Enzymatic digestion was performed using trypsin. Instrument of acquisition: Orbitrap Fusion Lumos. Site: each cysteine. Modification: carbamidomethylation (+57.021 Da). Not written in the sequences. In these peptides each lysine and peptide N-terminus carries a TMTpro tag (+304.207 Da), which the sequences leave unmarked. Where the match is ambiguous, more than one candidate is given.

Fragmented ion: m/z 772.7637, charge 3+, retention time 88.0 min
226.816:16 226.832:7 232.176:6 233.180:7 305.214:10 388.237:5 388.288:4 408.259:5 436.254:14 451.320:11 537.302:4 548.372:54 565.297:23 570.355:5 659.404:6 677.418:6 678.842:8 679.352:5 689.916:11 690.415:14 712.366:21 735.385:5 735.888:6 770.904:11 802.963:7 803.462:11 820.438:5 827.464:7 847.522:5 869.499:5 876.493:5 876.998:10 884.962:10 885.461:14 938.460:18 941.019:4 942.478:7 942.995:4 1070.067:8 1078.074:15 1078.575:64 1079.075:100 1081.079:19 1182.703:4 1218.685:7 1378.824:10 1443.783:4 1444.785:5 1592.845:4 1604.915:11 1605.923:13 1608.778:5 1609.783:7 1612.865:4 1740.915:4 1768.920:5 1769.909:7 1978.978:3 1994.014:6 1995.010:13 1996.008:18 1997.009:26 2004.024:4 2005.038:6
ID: MEFPEPVISIAVEPK with a sodium ion in place of a proton (+21.982 Da) (unlocalised)
P(correct): 0.90
Other candidates: n/a
Peak annotations:
  305.214 tag ion
  408.259 a1
  436.254 b1
  451.320 y1
  537.302 a2
  548.372 y2
  565.297 b2
  689.916 y10^2+
  690.415 y10^2+ isotope
  712.366 b3
  802.963 y12^2+
  803.462 y12^2+ isotope
  869.499 y5
  876.493 y13^2+
  876.998 y13^2+ isotope
  938.460 b5
  941.019 y14^2+
  1182.703 y8
  1378.824 y10
  1604.915 y12
  1605.923 y12 isotope
  1740.915 a13
  1768.920 b13
  1769.909 b13 isotope